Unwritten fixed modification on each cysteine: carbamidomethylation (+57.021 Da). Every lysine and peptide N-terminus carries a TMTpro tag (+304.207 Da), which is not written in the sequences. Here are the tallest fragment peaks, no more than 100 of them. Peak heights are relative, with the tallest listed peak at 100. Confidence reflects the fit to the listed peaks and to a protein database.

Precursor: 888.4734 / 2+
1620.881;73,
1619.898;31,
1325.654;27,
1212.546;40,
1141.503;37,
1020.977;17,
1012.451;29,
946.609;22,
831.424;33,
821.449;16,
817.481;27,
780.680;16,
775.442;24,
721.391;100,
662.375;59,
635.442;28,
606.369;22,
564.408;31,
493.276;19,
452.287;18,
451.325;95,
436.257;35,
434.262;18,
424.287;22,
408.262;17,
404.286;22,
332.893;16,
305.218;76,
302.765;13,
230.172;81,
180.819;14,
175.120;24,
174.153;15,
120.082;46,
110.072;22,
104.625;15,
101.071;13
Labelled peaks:
451.325 → y1 +K
564.408 → y2 +I
635.442 → y3 +A
436.257 → b1 +M
493.276 → b2 +G
606.369 → b3 +L
721.391 → b4 +D
1012.451 → b6 +MC
1141.503 → b7 +E
1212.546 → b8 +A
408.262 → a1
305.218 → intact tag
Top candidate: MGLDMCEAIK
Chance of being right: 0.99
Mods: only the fixed ones; Calculated mass: 1774.9277 Da; Error: +2.6 ppm; Matched intensity: 44%; Bonds covered: 8 of 9; Protein's organism: Mus musculus; Observed mass: 1774.932 Da; Order taken from the database: M5-C6

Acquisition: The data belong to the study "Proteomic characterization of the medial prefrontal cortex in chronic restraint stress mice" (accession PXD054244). The origin of the sample is Mus musculus. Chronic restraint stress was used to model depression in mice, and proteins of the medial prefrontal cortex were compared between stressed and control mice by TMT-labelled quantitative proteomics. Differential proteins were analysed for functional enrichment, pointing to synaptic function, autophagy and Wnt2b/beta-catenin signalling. Recorded for this sample: material: medial prefrontal cortex. Digest: trypsin. Note that the instrument was Orbitrap Fusion Lumos.